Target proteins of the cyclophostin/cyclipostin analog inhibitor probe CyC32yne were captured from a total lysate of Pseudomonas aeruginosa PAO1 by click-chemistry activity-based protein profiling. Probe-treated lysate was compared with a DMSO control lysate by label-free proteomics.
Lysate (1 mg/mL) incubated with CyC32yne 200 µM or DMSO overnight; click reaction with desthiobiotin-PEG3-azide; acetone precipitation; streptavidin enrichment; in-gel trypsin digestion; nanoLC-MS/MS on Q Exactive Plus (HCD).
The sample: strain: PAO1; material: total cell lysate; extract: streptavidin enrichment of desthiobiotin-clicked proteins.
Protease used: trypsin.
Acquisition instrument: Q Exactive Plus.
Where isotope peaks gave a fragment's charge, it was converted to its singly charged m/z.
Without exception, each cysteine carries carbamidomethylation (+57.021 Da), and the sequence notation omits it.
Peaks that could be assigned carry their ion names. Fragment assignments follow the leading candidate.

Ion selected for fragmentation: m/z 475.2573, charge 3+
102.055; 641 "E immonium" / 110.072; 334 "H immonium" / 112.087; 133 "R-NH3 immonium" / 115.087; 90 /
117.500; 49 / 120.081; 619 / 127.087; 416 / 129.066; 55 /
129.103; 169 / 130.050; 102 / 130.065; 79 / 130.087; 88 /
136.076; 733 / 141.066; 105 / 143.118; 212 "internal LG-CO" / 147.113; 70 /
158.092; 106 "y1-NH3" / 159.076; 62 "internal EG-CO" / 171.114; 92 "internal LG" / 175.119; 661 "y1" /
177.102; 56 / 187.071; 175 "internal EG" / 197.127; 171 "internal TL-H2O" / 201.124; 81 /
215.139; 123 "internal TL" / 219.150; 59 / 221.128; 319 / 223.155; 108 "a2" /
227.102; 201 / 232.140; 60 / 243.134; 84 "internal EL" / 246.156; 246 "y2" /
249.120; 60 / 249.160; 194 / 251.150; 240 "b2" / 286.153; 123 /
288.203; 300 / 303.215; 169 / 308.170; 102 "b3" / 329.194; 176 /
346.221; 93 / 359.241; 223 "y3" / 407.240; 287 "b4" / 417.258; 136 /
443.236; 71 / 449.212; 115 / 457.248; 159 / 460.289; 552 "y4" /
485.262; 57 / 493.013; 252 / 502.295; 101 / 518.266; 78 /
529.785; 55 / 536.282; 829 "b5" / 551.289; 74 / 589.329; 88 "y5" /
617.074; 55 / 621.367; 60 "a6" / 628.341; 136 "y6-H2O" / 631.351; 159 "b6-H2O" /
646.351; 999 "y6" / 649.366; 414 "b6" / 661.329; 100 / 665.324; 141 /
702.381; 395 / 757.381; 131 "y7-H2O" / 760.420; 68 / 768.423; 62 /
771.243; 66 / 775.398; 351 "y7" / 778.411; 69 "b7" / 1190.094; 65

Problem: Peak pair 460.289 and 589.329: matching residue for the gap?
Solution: gap=129.040; residue=glutamate (E); residue mass=129.043

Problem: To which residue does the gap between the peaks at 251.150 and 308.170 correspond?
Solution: For a gap of 57.020, the match is glycine (G), with residue mass 57.021.

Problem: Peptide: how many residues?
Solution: The peptide has 13 residues.

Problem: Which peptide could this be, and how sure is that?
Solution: HLGVELEGETLAR - 99%

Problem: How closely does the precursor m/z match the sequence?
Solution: theoretical_mz=475.2562; error=+2.4 ppm.

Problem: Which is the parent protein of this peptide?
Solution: N-acetylmuramate/N-acetylglucosamine kinase (amgK, Q9I5U1), residues 164 to 176.

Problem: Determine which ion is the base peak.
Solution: The identity of the m/z 646.351 peak is y6: the last 6 residues (GETLAR), charge 1+.

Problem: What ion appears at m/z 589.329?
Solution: The peak at m/z 589.329 belongs to y5, i.e. the last 5 residues (ETLAR), charge 1+.